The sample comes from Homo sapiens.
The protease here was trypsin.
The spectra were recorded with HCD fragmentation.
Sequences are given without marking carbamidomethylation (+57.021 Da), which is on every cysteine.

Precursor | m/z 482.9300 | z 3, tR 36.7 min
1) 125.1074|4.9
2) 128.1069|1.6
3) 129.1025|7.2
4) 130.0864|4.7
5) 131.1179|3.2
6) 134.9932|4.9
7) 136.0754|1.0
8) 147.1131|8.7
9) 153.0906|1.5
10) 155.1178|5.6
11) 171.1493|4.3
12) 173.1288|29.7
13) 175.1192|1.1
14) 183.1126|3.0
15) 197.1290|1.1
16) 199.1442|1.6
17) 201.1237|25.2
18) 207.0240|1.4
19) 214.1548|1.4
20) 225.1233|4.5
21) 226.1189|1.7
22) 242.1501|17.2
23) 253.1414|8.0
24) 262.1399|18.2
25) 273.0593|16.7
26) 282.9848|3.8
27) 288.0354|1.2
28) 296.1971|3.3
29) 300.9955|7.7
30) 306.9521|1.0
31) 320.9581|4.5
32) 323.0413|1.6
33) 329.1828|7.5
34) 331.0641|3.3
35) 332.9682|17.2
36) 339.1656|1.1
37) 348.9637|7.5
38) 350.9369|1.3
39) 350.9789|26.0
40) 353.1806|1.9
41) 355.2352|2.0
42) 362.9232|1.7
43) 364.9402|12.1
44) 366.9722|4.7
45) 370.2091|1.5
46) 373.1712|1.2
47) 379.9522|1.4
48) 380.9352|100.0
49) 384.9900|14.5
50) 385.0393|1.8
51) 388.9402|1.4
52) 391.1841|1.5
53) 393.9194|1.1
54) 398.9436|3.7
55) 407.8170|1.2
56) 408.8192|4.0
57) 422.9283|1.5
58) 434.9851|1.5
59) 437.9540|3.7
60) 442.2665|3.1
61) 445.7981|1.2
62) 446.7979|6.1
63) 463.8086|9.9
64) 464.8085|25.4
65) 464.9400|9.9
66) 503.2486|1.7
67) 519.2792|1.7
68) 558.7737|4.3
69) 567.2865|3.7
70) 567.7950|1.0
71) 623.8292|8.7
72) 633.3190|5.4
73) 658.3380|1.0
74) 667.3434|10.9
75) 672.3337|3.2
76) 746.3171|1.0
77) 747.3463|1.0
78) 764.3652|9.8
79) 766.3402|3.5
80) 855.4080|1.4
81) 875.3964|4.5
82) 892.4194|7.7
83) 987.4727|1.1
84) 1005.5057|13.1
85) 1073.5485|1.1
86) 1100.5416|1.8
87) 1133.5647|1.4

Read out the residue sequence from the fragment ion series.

Precursor: m/z 482.9300; charge: 3+; neutral mass: 1445.768 Da.

With water plus a proton (19.018) as the starting point, the y ladder from the C-terminus reads:
y1 147.1131: +128.0953 = K
y2 262.1399: +115.0268 = D
y3 391.1841: +129.0442 = E
y4 519.2792: +128.0951 = K
y5 633.3190: +114.0398 = N
y6 764.3652: +131.0462 = M
y7 892.4194: +128.0542 = Q
y8 1005.5057: +113.0863 = L/I
y9 1133.5647: +128.0590 = Q
The gap from the last y ion to the whole peptide (MH+) is 313.21, which corresponds to an unread stretch

The b ladder begins at 1.007 (a proton) and is read from the N-terminus:
b2 201.1237: +200.1164 = a mass that would fit L/I + S, or T + V
b4 442.2665: +241.1428 = a mass that would fit L/I + Q

From b 201.1237, y 1133.5647 and the neutral mass: 113.09 = L/I

So far the sequence reads {200.1164}LQLQMNKEDK, with masses in place of the unread parts. Leu and Ile weigh the same, so both are written L.

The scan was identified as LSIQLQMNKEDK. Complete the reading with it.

The gap of 200.1164 is LS, calculated 200.116.
Peptide mass: 1445.755 Da (calculated).

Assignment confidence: probable
Fragment annotation:
mz,ion
129.10,y1-H2O
130.09,y1-NH3
147.11,y1
173.13,a2
183.11,b2-H2O
201.12,b2
262.14,y2
296.20,b3-H2O
329.18,int SIQ
355.24,int IQL
370.21,int QLQ
373.17,y3-H2O
391.18,y3
442.27,b4
519.28,y4
558.77,y9-NH3 2+
567.29,y9 2+
623.83,y10 2+
633.32,y5
658.34,y11-H2O 2+
667.34,y11 2+
764.37,y6
875.40,y7-NH3
892.42,y7
1005.51,y8
1133.56,y9